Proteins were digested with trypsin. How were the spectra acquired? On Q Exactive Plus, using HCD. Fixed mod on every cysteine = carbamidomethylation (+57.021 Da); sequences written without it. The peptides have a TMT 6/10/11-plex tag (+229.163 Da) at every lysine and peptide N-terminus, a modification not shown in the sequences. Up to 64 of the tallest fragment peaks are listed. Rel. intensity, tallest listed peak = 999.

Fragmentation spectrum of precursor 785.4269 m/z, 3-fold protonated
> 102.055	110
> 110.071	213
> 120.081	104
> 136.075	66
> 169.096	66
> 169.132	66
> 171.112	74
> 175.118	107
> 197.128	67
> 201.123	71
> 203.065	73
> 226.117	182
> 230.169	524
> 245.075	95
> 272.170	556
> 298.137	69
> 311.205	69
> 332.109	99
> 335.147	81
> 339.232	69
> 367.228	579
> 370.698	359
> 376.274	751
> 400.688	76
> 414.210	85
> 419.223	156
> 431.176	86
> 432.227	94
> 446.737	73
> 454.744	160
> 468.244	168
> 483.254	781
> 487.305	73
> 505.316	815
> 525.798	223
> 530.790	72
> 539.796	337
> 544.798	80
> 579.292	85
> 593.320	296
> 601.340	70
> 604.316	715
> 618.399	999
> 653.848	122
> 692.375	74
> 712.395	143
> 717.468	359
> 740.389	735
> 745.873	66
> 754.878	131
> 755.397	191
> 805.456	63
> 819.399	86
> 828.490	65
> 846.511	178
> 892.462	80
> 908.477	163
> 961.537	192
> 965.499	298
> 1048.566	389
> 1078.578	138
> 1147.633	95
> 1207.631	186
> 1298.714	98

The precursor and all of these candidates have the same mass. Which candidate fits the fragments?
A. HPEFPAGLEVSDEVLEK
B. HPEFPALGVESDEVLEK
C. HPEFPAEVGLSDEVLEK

A. The counts of b and y ions that match are 24 for A, 19 for B and 17 for C.

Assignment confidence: 99%
Fragment ions:
| m/z | ion |
|---|---|
| 376.274 | y1 |
| 505.316 | y2 |
| 618.399 | y3 |
| 717.468 | y4 |
| 846.511 | y5 |
| 961.537 | y6 |
| 1048.566 | y7 |
| 1147.633 | y8 |
| 367.228 | b1 |
| 593.320 | b3 |
| 740.389 | b4 |
| 370.698 | b4++ |
| 419.223 | b5++ |
| 908.477 | b6 |
| 454.744 | b6++ |
| 965.499 | b7 |
| 483.254 | b7++ |
| 1078.578 | b8 |
| 539.796 | b8++ |
| 1207.631 | b9 |
| 604.316 | b9++ |
| 653.848 | b10++ |
| 754.878 | b12++ |
| 819.399 | b13++ |
| 487.305 | y2-H2O |
| 530.790 | b8-H2O++ |
| 745.873 | b12-H2O++ |
| 339.232 | a1 |
| 712.395 | a4 |
| 169.096 | int. PA |
| 171.112 | int. GL |
| 203.065 | int. SD |
| 226.117 | int. PAG |
| 245.075 | int. DE |
| 332.109 | int. SDE |
| 431.176 | int. EVSD |
| 468.244 | int. PAGLE |
| 102.055 | immonium E |
| 110.071 | immonium H |
| 120.081 | immonium F |
| 230.169 | cleaved tag |